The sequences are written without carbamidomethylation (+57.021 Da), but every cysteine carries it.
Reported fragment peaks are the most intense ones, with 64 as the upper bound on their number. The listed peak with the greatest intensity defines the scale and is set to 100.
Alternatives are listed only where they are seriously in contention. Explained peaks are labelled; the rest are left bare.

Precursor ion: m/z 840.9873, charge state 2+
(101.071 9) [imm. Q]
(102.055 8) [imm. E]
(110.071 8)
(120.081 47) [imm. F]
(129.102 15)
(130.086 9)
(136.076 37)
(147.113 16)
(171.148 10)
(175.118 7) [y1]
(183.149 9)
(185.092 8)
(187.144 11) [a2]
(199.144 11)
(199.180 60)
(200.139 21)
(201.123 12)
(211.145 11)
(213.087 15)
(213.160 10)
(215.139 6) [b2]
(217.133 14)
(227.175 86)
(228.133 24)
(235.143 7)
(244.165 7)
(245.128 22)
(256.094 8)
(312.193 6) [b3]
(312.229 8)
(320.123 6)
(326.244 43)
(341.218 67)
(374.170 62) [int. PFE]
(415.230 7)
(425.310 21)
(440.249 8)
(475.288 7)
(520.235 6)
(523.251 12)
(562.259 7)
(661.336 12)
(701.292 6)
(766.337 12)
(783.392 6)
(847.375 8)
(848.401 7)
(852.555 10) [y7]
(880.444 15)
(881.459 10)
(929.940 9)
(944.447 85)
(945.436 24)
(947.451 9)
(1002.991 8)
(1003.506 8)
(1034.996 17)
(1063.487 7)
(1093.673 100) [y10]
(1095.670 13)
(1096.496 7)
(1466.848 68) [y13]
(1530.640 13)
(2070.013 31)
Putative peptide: TIPFEPGSPLQILLR
Est. probability: 90%
Modifications: none; Formula: C79H129N19O21; Mass error: -0.6 ppm; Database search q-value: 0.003; Observed mass: 1679.960 Da; Stretches of unproven order: T1-I2, F4-E5, P6-S8, P9-L14

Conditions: The origin of the sample is Danio rerio. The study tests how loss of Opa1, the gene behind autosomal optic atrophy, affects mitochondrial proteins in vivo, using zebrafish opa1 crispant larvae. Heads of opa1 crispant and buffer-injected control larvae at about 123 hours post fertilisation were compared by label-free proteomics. The sample: material: larval heads. Digested with trypsin. Recorded on Q Exactive. Peaks come from MaxQuant's processed lists, in which most multiply charged fragments are given as 1+.